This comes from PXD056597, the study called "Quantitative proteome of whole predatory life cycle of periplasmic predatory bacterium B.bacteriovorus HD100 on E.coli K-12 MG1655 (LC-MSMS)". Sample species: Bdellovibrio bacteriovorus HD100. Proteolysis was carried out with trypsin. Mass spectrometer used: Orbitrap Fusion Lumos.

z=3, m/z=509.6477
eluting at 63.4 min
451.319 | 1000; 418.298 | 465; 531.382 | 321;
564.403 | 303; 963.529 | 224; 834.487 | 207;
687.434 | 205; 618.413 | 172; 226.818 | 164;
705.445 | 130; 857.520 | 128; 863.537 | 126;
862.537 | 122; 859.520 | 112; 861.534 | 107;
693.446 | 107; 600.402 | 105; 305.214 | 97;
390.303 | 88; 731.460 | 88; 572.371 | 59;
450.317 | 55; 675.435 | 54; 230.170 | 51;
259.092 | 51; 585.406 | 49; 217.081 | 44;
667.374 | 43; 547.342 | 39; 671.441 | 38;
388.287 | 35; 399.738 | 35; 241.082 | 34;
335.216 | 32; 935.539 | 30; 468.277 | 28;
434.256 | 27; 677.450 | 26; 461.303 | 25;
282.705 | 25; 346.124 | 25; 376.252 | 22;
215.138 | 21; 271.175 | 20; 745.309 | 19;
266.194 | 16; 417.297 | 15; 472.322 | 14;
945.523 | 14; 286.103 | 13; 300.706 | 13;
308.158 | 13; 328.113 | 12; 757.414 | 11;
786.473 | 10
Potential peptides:
- (+304.21)-IISSEEIK(+304.21) (high, 99%)
PTMs: a TMTpro tag on the N-terminus and a TMTpro tag on K8; Molecular formula: C56[13C]14H121N11[15N]4O21; Calculated monoisotopic mass: 1525.9213 Da; Mass error: +0.0 ppm; Matched intensity: 71%; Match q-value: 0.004; From protein: DNA gyrase subunit B (gyrB, Q6MRR8); Protein positions: 465-472; Taxon: Bdellovibrio bacteriovorus; Order not shown by the fragments: none
Assigned peaks:
217.08 internal-SE
241.08 internal-EE-18
259.09 internal-EE
282.71 y2^2+
305.21 intact tag
328.11 internal-SEE-18
346.12 internal-SEE
390.30 a1
418.30 b1
451.32 y1
531.38 b2
564.40 y2
600.40 b3-18
618.41 b3
675.44 y3-18
677.45 a4
687.43 b4-18
693.45 y3
705.45 b4
834.49 b5
935.54 a6
945.52 b6-18
963.53 b6